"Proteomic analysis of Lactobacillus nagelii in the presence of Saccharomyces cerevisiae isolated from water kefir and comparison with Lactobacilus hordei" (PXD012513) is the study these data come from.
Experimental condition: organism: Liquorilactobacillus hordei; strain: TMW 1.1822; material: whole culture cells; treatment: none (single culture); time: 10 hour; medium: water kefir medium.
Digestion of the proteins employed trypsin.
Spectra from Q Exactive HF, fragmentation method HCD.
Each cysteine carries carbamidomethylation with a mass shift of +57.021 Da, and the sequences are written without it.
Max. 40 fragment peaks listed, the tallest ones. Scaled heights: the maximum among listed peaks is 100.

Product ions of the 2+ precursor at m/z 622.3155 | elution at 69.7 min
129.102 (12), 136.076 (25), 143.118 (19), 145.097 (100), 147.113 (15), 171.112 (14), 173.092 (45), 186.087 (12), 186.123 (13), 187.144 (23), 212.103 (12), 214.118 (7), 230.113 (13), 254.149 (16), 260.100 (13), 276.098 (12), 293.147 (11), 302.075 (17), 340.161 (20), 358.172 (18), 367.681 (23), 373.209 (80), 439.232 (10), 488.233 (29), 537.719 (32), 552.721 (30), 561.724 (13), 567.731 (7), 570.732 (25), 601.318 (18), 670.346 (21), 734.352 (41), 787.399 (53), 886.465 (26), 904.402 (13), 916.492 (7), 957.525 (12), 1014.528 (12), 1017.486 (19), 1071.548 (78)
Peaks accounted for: 129.10: y1-H2O, 143.12: AV-CO internal, 145.10: a2, 147.11: y1, 171.11: AV internal, 173.09: b2, 186.09: AGG internal, 212.10: b3-H2O, 230.11: b3, 340.16: b5-H2O, 358.17: b5, 373.21: y3, 439.23: b6-H2O, 488.23: y4, 601.32: y5, 787.40: y6, 886.47: y7, 1014.53: y9, 1071.55: y10
First choice: TAGGAVWLDPEK (0.90)
Molecular formula: C56H86N14O18 | Calculated monoisotopic mass: 1242.6245 Da | Backbone bonds with an ion: 8 of 11 | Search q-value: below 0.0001 | Protein match: Tyrosine--tRNA ligase (tyrS, A0A3S6QMR2) | Protein positions: 231-242 | Neutral mass: 1242.616 Da | Residues whose order the peaks leave open: T1-A2, G4-A5, P10-E11